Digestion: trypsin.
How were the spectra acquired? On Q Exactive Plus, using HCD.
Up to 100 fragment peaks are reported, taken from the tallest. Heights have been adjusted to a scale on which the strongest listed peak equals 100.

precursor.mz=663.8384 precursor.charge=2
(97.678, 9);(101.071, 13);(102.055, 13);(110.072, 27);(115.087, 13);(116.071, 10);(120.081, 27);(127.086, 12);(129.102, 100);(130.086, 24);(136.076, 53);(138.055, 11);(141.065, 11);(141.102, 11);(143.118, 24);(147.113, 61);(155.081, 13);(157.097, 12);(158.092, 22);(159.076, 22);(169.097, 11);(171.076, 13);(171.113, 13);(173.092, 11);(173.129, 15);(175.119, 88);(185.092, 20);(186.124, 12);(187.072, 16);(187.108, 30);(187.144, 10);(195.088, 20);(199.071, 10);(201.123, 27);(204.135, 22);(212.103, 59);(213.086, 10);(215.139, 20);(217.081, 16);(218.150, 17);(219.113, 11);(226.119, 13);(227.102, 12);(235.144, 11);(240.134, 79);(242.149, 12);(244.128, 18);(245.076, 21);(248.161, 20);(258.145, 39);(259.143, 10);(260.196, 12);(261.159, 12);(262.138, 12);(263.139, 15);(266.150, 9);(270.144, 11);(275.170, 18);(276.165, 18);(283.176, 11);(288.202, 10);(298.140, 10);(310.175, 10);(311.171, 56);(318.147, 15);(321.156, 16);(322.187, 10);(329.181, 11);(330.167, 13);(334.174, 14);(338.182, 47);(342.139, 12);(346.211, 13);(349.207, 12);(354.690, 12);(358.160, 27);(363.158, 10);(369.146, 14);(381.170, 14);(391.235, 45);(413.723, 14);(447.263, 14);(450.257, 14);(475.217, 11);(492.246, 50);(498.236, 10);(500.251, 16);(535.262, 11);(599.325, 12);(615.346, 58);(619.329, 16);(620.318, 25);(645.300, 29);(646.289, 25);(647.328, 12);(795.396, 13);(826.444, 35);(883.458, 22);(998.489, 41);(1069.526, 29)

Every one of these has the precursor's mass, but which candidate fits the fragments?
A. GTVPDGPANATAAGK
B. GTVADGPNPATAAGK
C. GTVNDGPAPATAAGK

Answer: B

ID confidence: firm
Identified fragments: {"y1-H2O": 129.102, "y1-NH3": 130.086, "b2-H2O": 141.065, "y1": 147.113, "b2": 159.076, "y2-H2O": 186.124, "y2-NH3": 187.108, "y2": 204.135, "int. ATA-H2O": 226.119, "b3-H2O": 240.134, "int. ATA": 244.128, "b3": 258.145, "int. PAT": 270.144, "y3": 275.170, "b4-H2O": 311.171, "b4": 329.181, "y4": 346.211, "y9 2+": 413.723, "y5": 447.263, "y12 2+": 535.262, "y7": 615.346, "y9": 826.444, "y10": 883.458, "y11": 998.489, "y12": 1069.526}